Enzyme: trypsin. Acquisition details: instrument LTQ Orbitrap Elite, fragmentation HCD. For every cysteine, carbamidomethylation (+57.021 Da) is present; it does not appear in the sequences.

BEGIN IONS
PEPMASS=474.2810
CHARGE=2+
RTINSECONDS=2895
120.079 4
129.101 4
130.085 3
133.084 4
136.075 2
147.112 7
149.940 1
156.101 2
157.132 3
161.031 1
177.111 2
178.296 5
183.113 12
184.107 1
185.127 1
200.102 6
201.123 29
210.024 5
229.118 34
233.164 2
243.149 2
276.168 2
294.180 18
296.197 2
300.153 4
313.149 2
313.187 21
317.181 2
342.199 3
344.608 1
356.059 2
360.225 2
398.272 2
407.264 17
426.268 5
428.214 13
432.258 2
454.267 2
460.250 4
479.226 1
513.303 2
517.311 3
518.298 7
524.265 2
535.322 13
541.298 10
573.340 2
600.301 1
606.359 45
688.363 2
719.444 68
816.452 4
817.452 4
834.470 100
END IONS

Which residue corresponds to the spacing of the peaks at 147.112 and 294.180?
The step is 147.068; phenylalanine (F) has residue mass 147.068 and matches it.

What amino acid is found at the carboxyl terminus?
Lysine, i.e. K.

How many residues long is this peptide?
Number of residues: 8.

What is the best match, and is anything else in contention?
IDIAQLFK (0.99)

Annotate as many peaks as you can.
147.112 -> y1; 294.180 -> y2; 407.264 -> y3; 535.322 -> y4; 606.359 -> y5; 719.444 -> y6; 360.225 -> y6(2+); 834.470 -> y7; 229.118 -> b2; 342.199 -> b3; 541.298 -> b5; 129.101 -> y1-18; 130.085 -> y1-17; 276.168 -> y2-18; 517.311 -> y4-18; 518.298 -> y4-17; 816.452 -> y7-18; 524.265 -> b5-17; 201.123 -> a2; 513.303 -> a5; 157.132 -> internal IA-28; 185.127 -> internal IA; 200.102 -> internal AQ; 300.153 -> internal DIA; 313.187 -> internal IAQ; 426.268 -> internal IAQL; 428.214 -> internal DIAQ; 120.079 -> F immonium

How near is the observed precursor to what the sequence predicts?
The error is -1.4 ppm, given a calculated m/z of 474.2817.

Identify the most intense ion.
m/z 834.470 is identified as y7, representing the last 7 residues (DIAQLFK), charge 1+.

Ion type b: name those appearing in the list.
b2, b3 and b5.

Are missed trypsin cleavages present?
No site was missed.